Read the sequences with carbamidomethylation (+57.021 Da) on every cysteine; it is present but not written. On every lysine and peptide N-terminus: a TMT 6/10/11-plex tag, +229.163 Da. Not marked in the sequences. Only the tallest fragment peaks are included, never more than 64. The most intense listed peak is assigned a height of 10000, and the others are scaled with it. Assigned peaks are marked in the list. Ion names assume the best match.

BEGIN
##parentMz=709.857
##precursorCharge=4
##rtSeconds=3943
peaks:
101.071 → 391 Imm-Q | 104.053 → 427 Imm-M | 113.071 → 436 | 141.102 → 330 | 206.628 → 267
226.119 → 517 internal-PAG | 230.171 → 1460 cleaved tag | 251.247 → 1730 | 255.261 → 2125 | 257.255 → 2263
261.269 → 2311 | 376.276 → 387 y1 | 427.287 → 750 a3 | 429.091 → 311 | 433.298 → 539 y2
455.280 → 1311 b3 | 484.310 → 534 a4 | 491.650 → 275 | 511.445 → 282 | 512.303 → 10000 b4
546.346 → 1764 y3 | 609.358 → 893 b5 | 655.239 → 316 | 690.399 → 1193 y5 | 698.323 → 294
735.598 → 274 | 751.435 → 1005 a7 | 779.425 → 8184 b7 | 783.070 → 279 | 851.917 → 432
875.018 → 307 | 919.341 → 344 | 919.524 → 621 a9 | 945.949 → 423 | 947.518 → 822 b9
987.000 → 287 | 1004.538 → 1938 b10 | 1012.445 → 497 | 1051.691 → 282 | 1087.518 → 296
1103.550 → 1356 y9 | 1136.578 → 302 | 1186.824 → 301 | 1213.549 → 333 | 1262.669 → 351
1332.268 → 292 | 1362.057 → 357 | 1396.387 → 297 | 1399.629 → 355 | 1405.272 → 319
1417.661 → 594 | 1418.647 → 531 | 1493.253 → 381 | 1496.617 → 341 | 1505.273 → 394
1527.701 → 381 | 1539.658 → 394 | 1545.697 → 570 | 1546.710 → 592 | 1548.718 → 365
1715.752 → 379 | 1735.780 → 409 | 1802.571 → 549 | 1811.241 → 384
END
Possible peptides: {"GPAGPP(ox)GPAGMQGEAGRP(ox)GQDGSP(ox)GK": "tentative"}
Observed mass: 2835.399 Da

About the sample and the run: Sample: Mytilus galloprovincialis. Experimental condition: run type: fraction series; material: gills; mixed conditions: control, solvent control (acetone) and TDCPP 10 µg/L at 7 and 28 days; extract: high pH reversed-phase peptide fraction; fraction: fraction 4. Peptides were produced with trypsin as the protease. The measurements were made on LTQ Orbitrap Elite.